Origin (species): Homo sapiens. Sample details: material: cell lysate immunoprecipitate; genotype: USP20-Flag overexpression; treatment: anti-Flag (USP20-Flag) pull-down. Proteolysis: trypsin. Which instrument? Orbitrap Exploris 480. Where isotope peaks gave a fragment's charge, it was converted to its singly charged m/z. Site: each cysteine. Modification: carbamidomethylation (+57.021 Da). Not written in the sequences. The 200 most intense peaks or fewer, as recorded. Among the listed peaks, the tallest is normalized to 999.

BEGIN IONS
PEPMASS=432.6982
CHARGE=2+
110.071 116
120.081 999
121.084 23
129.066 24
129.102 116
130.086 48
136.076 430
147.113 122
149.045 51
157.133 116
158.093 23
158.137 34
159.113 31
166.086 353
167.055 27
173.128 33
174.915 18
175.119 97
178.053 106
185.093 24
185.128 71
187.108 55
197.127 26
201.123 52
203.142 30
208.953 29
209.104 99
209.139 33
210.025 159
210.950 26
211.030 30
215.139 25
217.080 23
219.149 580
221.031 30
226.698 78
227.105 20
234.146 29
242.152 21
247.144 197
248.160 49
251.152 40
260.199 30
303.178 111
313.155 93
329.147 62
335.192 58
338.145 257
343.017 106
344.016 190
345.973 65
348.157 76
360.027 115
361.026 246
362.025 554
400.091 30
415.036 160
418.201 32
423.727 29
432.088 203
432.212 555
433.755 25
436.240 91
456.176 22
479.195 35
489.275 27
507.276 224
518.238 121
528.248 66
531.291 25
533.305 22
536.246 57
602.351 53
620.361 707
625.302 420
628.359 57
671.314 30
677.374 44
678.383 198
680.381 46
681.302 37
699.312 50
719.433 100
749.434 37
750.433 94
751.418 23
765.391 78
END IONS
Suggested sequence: unidentified